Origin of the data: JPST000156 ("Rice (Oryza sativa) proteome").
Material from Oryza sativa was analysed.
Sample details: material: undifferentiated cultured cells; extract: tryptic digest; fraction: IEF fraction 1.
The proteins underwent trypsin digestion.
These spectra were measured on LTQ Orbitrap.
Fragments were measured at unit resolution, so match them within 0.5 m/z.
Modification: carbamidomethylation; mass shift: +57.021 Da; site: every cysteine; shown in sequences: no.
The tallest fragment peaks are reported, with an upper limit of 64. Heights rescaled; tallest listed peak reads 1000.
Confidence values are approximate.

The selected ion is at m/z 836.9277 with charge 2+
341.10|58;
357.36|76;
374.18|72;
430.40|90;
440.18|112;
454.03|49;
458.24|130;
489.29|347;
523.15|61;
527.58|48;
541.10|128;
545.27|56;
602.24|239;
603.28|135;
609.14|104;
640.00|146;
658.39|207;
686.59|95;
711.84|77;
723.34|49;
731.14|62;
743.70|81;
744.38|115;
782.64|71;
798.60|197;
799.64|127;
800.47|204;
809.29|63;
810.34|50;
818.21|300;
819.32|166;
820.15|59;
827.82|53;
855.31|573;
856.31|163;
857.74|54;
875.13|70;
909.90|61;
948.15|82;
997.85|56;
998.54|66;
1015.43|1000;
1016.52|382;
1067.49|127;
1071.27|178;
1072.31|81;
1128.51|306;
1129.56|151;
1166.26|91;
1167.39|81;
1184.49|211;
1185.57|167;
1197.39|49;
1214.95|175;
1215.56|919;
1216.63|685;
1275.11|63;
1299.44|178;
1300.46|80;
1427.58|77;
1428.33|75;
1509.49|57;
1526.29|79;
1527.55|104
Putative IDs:
  VSDGVSLCGPVLDQVK | high, 99%
Formula: C71H121N19O25S
Share of listed intensity explained: 76%
Precursor neutral mass: 1671.841 Da
Order taken from the database: V1-S2, G4-V5, P10-V11, V15-K16
Annotation: 1015.43 (y9), 1215.56 (y11), 1216.63 (y11 isotope), 855.31 (y8), 1016.52 (y9 isotope), 489.29 (y4), 1128.51 (y10), 818.21 (b8), 602.24 (y5), 1184.49 (b12), 658.39 (b7), 800.47 (b8-H2O), 798.60 (y7), 1299.44 (b13), 1071.27 (b11), 1185.57 (b12 isotope), 819.32 (b8 isotope), 856.31 (y8 isotope), 1129.56 (y10 isotope), 458.24 (b5), 799.64 (y7 isotope), 440.18 (b5-H2O), 686.59 (y13++), 1072.31 (b11 isotope), 743.70 (y14++), 1300.46 (b13 isotope), 1427.58 (b14), 374.18 (y3), 875.13 (b9), 998.54 (y9-NH3), 341.10 (b4-H2O), 1509.49 (b15-NH3), 545.27 (b6), 827.82 (precursor-H2O++), 1197.39 (y11-H2O)